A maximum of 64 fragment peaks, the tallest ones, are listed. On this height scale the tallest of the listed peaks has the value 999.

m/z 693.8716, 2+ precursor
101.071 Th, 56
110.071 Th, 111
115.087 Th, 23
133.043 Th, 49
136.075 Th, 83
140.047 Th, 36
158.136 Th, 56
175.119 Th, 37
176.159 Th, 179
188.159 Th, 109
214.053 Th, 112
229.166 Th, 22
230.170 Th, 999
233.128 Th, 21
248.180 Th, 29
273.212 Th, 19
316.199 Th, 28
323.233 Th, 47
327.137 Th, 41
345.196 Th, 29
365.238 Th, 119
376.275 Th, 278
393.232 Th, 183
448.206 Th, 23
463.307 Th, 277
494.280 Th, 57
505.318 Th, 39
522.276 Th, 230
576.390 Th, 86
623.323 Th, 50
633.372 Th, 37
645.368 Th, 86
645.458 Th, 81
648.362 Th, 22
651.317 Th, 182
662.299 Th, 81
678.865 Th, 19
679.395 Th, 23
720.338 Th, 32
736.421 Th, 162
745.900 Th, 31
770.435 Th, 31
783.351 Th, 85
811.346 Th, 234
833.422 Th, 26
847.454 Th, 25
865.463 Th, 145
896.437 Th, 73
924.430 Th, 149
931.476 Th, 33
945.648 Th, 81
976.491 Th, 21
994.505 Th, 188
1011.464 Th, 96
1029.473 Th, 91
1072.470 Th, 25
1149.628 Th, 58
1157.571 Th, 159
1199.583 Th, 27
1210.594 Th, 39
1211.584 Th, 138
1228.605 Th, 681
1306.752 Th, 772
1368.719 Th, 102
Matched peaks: 376.275 [y1] | 463.307 [y2] | 576.390 [y3] | 736.421 [y4] | 865.463 [y5] | 994.505 [y6] | 393.232 [b1] | 522.276 [b2] | 651.317 [b3] | 811.346 [b4] | 924.430 [b5] | 1011.464 [b6] | 847.454 [y5-H2O] | 976.491 [y6-H2O] | 365.238 [a1] | 494.280 [a2] | 623.323 [a3] | 783.351 [a4] | 896.437 [a5] | 133.043 [imm C(cam)] | 136.075 [imm Y] | 230.170 [whole tag]
Putative IDs:
#1 (tmt)-YEEC(cam)ISK(tmt) - very high
Elemental formula: C55[13C]8H101N11[15N]2O19S
Precursor mass error: +1.4 ppm
Bonds covered: 6 of 6
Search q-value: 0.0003
Protein: Dynein heavy chain (NEMVEDRAFT_v1g222909, A7T686)
Position in protein: 209-215
Species: Nematostella vectensis
Precursor neutral mass: 1385.729 Da

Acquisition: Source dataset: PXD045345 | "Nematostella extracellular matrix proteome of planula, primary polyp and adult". Origin (species): Nematostella vectensis. Recorded for this sample: material: decellularized mesoglea (extracellular matrix). Enzyme used for proteolysis: trypsin. MS/MS acquired on Q Exactive.